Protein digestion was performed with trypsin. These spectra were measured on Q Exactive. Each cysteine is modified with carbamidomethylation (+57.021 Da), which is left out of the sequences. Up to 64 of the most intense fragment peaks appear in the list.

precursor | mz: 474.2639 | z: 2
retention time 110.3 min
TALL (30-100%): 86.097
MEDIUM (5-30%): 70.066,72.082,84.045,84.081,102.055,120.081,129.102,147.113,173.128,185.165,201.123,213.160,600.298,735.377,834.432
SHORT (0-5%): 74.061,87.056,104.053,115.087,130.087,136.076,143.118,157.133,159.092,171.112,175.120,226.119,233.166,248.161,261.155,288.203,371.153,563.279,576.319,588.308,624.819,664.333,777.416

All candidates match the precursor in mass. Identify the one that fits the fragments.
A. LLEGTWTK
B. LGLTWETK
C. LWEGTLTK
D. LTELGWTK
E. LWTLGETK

Candidate B, LGLTWETK.

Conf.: confident
Annotation: imm(T) = 74.061, imm(E-18) = 84.045, imm(K-17) = 84.081, imm(L/I) = 86.097, imm(E) = 102.055, y1-18 = 129.102, y1-17 = 130.087, a2 = 143.118, y1 = 147.113, imm(W) = 159.092, b2 = 171.112, y2 = 248.161, y4 = 563.279, y5 = 664.333, y6 = 777.416, y7 = 834.432